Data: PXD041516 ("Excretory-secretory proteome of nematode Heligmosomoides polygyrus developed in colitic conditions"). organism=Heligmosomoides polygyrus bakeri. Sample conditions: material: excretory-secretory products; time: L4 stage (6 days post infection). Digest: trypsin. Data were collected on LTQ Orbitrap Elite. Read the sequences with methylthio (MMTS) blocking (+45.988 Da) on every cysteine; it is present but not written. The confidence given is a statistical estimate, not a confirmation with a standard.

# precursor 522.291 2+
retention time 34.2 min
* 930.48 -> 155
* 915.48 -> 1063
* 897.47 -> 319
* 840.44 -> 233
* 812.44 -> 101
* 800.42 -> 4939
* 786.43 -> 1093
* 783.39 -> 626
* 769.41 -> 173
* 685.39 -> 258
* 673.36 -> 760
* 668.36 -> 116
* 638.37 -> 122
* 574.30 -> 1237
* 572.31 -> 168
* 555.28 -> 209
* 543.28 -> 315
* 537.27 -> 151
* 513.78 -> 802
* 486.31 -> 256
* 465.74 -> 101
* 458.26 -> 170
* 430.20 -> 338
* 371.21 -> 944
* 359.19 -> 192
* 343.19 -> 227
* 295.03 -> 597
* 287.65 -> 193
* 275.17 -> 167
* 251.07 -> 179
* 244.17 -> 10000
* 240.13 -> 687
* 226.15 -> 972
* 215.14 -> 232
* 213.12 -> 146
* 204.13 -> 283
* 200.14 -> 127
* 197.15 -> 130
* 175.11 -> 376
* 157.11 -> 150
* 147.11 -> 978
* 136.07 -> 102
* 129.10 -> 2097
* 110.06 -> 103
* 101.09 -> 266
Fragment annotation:
ion	m/z
y2	244.17
b7	800.42
y1-18	129.10
y7	786.43
y8	915.48
y1	147.11
y2-18	226.15
parent-17^2+	513.78
y6	673.36
b2-18	240.13
b7-17	783.39
b8	897.47
b6	685.39
b6^2+	343.19
b5-17	555.28
y3	359.19
y7-17	769.41
b4	458.26
b5	572.31
b6-17	668.36
First choice: KEISNIDPK
Probability correct: 99%
Formula: C45H78N12O16 | Theoretical neutral mass: 1042.5659 Da | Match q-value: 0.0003 | Measured neutral mass: 1042.567 Da | Residues whose order the peaks leave open: none